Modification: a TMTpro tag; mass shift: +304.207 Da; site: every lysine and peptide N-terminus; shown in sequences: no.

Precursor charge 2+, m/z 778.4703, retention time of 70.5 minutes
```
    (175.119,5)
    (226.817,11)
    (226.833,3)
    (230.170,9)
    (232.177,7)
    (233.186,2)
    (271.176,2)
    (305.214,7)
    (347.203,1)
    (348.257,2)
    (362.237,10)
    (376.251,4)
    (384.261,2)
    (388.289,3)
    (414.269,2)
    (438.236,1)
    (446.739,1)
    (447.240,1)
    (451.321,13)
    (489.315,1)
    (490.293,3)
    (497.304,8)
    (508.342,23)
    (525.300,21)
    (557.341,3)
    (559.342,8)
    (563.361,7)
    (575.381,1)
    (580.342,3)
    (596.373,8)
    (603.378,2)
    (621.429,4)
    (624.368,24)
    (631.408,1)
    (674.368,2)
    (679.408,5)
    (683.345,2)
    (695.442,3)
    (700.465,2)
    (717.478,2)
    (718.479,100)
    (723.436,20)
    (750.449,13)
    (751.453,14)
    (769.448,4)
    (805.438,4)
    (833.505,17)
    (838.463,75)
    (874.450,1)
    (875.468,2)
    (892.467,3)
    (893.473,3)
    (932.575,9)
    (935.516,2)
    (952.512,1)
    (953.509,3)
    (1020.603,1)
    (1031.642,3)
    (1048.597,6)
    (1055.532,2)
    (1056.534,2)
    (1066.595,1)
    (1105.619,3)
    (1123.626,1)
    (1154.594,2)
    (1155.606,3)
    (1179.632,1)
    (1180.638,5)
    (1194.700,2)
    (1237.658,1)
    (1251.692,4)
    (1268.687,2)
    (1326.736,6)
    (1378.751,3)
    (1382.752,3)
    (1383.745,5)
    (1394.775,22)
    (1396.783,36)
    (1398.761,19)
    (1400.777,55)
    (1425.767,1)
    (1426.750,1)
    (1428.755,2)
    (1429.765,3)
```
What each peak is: tag ion at 305.214; b1 at 362.237; y1 at 451.321; a2 at 497.304; y2 at 508.342; b2 at 525.300; a3 at 596.373; y3 at 621.429; b3 at 624.368; a4 at 695.442; y4-H2O at 700.465; y4 at 718.479; b4 at 723.436; y5 at 833.505; b5 at 838.463; y6 at 932.575; b6 at 935.516; a7 at 1020.603; y7 at 1031.642; b7 at 1048.597; b8 at 1105.619; y8 at 1194.700
Match: GYVVDPLGK, 99%
Modified residues: only the fixed ones | Formula: C60[13C]14H120N12[15N]4O19 | Precursor mass error: -0.4 ppm | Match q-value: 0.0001 | Measured neutral mass: 1554.926 Da
Probable co-eluting peptide: ANISDSYVLLR/2 at m/z 777.94, with y1 at 175.119; b2 at 490.293; b3 at 603.378; y6 at 750.449; b5 at 805.438; b6 at 892.467; y8 at 952.512; b7 at 1055.532; b8 at 1154.594; y10 at 1179.632

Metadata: Digestion protease: trypsin. These spectra were measured on Orbitrap Fusion Lumos.